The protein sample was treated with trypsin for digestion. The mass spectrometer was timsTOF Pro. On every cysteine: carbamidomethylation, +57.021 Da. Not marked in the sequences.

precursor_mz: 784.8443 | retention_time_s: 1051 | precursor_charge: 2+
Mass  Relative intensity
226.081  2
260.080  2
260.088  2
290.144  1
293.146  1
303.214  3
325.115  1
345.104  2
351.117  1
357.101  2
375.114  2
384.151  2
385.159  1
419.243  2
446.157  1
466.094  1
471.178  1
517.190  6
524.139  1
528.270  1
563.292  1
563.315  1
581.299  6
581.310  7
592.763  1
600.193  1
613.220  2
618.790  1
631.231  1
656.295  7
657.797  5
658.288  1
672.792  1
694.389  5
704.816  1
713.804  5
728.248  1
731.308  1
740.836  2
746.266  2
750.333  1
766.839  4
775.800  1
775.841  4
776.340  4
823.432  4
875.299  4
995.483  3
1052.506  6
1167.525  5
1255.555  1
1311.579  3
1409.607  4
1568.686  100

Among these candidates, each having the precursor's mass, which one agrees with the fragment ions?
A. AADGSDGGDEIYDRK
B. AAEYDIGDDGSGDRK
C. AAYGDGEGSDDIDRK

A, sequence AADGSDGGDEIYDRK. Matching the b and y ions to the spectrum gives 14 for A, 2 for B and 2 for C.

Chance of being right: 99%
Annotated peaks:
- y2, 303.21
- y4, 581.31
- y5, 694.39
- y6, 823.43
- y8, 995.48
- y9, 1052.51
- y10, 1167.53
- y12, 1311.58
- y12 2+, 656.30
- y13 2+, 713.80
- b6, 517.19
- b8, 631.23
- b9, 746.27
- b10, 875.30
- y4-H2O, 563.29
- y11-H2O 2+, 618.79
- y13-NH3, 1409.61
- y13-H2O 2+, 704.82
- b5-H2O, 384.15
- b8-H2O, 613.22
- b9-H2O, 728.25
- parent-H2O 2+, 775.84
- parent-NH3 2+, 776.34
- parent, 1568.69
- int(DGS), 260.09
- int(DGGD), 345.10
- int(DGSD), 375.11